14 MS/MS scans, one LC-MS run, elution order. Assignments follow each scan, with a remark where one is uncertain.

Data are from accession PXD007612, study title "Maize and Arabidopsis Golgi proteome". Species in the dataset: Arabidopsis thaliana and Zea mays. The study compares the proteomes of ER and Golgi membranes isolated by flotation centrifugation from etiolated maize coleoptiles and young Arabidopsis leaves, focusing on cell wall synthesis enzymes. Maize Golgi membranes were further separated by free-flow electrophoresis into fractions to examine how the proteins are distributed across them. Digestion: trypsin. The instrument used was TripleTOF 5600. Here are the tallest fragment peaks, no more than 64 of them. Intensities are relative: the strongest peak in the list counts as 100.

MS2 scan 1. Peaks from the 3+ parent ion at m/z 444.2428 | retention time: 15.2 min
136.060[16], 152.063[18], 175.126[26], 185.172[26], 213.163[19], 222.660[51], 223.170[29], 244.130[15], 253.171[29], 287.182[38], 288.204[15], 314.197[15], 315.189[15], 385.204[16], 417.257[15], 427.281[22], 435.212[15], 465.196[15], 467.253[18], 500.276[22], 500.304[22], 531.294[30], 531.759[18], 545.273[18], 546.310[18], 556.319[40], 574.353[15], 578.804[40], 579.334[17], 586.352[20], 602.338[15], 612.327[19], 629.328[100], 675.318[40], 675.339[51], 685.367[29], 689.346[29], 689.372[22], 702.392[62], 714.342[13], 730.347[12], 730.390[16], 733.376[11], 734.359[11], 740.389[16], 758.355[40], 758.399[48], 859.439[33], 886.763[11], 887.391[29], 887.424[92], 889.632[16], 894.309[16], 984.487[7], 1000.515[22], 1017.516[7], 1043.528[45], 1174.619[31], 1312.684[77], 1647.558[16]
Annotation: 175.126 y1; 222.660 y3(2+); 253.171 b2-NH3; 287.182 y4(2+); 314.197 y2-NH3; 427.281 y3-NH3; 435.212 b7-H2O(2+); 500.276 b4; 556.319 y4-NH3; 578.804 b9(2+); 612.327 b5-NH3; 629.328 b5; 685.367 y5-NH3; 702.392 y5; 730.390 a6; 740.389 b6-H2O; 758.355 b6; 887.424 b7; 1000.515 b8; 1043.528 y8-H2O
Call: LRETEEELRR
How sure: 80%
Lower-ranked matches: n/a

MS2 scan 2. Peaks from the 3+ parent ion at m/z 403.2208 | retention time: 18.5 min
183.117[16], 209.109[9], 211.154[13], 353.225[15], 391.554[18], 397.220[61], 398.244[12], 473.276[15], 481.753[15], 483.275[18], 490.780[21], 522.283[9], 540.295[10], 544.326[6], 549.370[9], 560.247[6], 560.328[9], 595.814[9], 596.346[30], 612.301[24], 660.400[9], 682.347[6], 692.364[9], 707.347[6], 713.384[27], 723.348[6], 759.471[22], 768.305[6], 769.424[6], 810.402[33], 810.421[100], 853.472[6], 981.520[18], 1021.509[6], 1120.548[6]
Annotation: 209.109 int. HA; 397.220 p-H2O(3+); 398.244 b4; 481.753 y9-H2O(2+); 483.275 y4; 490.780 y9(2+); 522.283 b10-H2O(2+); 540.295 y10(2+); 596.346 b6; 612.301 y5; 707.347 b7-H2O; 713.384 y6; 810.402 y7
Call: QVGLPTEHAQK
How sure: 90%
Lower-ranked matches: n/a

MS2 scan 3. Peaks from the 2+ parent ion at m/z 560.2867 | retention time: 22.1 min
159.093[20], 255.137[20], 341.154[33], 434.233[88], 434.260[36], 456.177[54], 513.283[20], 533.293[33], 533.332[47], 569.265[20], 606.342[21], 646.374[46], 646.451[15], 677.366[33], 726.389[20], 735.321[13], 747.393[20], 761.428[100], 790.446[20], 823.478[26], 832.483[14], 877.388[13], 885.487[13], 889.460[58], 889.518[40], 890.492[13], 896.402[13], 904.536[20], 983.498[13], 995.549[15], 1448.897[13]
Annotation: 341.154 b4-H2O; 434.233 y4; 456.177 b5-H2O; 533.293 y5; 569.265 b6-H2O; 646.374 y6; 761.428 y7; 832.483 y8; 889.460 y9
Call: ETGADIVTGTR
How sure: 98%
Lower-ranked matches: n/a

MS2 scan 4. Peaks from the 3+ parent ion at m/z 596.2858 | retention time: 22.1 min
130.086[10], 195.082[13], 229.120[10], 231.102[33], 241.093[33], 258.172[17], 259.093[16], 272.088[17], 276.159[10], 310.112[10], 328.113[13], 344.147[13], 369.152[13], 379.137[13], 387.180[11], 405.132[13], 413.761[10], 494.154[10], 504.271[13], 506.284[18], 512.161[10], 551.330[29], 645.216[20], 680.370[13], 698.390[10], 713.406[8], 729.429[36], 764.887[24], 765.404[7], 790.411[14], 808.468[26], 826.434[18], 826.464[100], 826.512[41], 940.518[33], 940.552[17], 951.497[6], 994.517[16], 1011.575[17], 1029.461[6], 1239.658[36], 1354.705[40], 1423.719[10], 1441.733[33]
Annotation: none made
Call: none found

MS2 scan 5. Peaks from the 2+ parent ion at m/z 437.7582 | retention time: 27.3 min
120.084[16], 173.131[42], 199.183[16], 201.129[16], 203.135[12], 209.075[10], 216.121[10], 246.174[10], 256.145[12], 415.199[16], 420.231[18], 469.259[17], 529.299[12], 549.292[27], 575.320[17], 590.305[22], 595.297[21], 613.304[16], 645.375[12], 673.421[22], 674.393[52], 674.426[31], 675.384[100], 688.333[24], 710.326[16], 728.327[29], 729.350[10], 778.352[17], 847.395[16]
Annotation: none made
Call: unassigned

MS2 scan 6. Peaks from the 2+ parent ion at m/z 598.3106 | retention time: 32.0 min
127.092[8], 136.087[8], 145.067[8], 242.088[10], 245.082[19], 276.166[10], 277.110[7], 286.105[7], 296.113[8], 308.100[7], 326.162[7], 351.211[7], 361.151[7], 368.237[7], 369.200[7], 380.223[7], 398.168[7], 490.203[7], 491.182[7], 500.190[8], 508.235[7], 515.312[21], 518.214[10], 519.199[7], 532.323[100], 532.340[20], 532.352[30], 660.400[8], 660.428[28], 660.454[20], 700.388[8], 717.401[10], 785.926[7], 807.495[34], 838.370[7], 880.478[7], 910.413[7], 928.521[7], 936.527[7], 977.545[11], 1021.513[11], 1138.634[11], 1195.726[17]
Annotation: 145.067 b2; 242.088 b3-H2O; 515.312 y4-NH3; 518.214 b5-H2O; 532.323 y4; 660.428 y5; 807.495 y6; 936.527 y7; 1021.513 b9; 1138.634 y9
Call: GSDEFKPFIR
How sure: 95%
Lower-ranked matches: n/a

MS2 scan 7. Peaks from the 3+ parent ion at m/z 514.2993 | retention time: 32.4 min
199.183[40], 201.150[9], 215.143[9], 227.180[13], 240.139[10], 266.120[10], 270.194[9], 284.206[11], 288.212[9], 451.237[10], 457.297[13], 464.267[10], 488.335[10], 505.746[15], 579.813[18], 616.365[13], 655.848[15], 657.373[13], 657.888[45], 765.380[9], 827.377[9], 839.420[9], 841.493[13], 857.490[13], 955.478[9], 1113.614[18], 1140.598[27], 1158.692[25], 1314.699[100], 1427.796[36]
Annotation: 199.183 a2; 227.180 b2; 270.194 y2-H2O; 284.206 b3; 288.212 y2; 579.813 y11(2+); 857.490 y8; 955.478 y9-NH3; 1140.598 y11-H2O; 1314.699 y13; 1427.796 y14
Call: IIGVSVDSTGRPALR
How sure: 80%
Lower-ranked matches: n/a

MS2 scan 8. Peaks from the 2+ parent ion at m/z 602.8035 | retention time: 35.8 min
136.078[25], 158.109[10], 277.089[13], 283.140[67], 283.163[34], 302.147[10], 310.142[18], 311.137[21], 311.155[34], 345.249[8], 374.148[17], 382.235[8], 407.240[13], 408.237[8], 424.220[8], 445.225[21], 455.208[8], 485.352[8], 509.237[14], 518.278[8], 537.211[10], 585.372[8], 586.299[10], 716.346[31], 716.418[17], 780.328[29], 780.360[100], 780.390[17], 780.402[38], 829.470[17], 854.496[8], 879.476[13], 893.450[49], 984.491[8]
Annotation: none made
Call: none found

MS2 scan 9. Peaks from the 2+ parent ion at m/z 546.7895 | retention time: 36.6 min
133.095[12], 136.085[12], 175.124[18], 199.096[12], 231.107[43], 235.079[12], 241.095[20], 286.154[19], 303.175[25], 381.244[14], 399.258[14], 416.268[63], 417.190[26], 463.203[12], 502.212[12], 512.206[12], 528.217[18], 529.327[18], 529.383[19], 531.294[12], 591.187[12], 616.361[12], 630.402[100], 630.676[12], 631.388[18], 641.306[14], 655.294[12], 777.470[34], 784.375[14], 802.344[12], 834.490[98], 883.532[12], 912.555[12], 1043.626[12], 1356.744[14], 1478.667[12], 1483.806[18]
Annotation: 175.124 y1; 231.107 a2; 286.154 y2-NH3; 303.175 y2; 416.268 y3; 630.402 y5; 777.470 y6; 834.490 y7
Call: EEGFTLLQR
How sure: 98%
Lower-ranked matches: n/a

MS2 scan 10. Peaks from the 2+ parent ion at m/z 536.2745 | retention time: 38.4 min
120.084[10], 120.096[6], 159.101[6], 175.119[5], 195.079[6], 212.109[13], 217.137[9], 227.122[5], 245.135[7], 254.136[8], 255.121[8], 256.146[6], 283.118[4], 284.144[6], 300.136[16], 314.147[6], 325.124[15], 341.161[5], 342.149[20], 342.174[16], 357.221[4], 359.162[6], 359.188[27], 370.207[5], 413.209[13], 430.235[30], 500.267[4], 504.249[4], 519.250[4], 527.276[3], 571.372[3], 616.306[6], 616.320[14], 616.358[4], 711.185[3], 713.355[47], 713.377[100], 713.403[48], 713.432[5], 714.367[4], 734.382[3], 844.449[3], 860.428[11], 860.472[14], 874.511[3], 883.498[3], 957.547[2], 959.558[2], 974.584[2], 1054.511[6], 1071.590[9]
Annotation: 120.084 immonium F; 175.119 y1; 195.079 b2-NH3; 212.109 b2; 256.146 int. PW-CO; 284.144 int. PW; 341.161 b3-H2O; 342.149 b3-NH3; 359.162 b3; 413.209 y4-NH3; 430.235 y4; 527.276 p-H2O(2+); 616.320 y5; 713.377 y6; 860.428 y7
Call: NPFPWPASR
How sure: 90%
Lower-ranked matches: n/a

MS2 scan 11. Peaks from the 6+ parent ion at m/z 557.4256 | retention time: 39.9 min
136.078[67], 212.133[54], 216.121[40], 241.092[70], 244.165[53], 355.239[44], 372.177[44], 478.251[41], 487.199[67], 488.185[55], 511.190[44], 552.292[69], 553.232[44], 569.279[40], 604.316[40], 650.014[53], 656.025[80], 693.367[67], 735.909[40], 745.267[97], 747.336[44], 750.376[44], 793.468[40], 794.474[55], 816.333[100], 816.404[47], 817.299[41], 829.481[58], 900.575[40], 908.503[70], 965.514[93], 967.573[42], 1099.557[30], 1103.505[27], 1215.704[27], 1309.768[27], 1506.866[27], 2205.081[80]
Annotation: 136.078 immonium Y; 244.165 y2; 372.177 b3; 478.251 int. WKY; 487.199 b4; 511.190 int. HDEE; 656.025 y16(3+); 745.267 b6; 793.468 y6; 816.333 b7; 908.503 y7; 965.514 y8; 1103.505 y18-NH3(2+); 1215.704 y10; 1506.866 y12; 2205.081 y18-H2O
Call: YAHDEEAADDQEESGWKYIHGDVFRFPK
How sure: 90%
Lower-ranked matches: n/a

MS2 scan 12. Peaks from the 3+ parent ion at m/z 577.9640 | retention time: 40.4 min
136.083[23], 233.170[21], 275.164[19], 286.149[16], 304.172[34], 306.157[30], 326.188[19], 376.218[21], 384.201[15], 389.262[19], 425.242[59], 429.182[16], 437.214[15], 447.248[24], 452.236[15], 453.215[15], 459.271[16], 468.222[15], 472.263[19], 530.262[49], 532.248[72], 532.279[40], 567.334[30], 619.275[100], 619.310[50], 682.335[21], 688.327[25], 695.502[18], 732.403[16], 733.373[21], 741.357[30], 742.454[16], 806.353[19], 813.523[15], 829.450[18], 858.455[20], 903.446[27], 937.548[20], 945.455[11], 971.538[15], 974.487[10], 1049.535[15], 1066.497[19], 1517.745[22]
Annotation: 306.157 y2; 425.242 int. PVEV; 452.236 y8(2+); 532.248 y4; 567.334 b6; 619.275 y5; 688.327 y12-H2O(2+); 829.450 b8; 903.446 y8; 1066.497 y9
Call: AAPVEVVYGNISPEMR
How sure: 90%
Lower-ranked matches: n/a

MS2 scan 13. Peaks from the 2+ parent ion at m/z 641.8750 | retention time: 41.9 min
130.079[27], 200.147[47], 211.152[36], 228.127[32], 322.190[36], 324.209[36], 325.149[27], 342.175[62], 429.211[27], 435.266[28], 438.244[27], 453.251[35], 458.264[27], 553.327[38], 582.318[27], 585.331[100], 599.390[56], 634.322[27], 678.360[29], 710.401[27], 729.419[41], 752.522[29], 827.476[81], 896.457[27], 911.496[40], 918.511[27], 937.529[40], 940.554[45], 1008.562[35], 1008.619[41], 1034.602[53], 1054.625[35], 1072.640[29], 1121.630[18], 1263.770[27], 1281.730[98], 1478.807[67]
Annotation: none made
Call: no peptide assigned

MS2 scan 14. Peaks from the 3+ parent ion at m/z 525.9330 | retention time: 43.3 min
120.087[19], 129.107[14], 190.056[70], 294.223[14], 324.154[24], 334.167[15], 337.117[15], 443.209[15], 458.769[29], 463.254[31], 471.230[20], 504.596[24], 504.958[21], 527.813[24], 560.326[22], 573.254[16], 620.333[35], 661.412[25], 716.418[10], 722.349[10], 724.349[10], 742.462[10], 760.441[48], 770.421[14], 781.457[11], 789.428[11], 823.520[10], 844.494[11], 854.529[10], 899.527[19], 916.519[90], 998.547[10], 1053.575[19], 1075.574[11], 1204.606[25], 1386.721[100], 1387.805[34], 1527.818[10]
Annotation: 190.056 b1; 337.117 b2; 458.769 y9(2+); 504.596 p-CH4SO(3+); 620.333 y11(2+); 760.441 y7; 899.527 y9-NH3; 916.519 y9; 1053.575 y10; 1386.721 y12
Call: [+42.0106]-M[+15.9949]FWHGVADRLTGK
How sure: 65%
Lower-ranked matches: n/a